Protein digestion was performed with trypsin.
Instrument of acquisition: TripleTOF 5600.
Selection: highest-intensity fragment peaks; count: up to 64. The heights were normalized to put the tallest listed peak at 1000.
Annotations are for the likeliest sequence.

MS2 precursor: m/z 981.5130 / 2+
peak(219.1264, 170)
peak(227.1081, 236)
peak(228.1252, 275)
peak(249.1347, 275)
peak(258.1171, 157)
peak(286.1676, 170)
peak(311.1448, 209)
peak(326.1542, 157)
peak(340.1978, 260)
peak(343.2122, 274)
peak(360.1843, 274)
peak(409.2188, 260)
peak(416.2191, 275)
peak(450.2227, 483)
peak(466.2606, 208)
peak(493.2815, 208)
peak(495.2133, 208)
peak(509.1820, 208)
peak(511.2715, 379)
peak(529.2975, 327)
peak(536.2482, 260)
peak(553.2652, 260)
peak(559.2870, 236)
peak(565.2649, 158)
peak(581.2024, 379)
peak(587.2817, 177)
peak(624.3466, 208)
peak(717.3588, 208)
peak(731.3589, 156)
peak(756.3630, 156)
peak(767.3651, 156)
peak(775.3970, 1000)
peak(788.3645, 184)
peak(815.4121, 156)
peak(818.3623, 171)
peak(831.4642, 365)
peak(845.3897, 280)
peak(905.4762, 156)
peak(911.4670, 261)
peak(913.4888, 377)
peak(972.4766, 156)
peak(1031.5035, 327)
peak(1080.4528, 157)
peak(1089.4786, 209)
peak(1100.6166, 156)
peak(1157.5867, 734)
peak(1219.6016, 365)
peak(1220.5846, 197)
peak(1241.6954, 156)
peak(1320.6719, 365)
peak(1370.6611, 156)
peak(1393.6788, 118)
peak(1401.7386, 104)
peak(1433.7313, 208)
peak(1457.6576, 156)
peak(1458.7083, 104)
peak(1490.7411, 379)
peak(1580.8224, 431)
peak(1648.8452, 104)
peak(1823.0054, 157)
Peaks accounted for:
| m/z | ion |
|---|---|
| 450.2227 | y_4 |
| 565.2649 | y_5 |
| 775.3970 | y_7 |
| 1157.5867 | y_11 |
| 1433.7313 | y_13 |
| 717.3588 | y_13^2 |
| 1490.7411 | y_14 |
| 529.2975 | b_6 |
| 972.4766 | y_9-NH3 |
Candidate peptides: {"SIASLGIYPAVDPLDSTSR": "90%"}
PTMs: none; Chemical formula: C86H140N22O30; Calculated monoisotopic mass: 1961.0106 Da; Intensity explained: 24%; Bonds covered: 6 of 18; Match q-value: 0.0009; Observed mass: 1961.011 Da; Residues whose order the peaks leave open: S1-L5, I7-Y8, P9-D12, P13-L14, S16-R19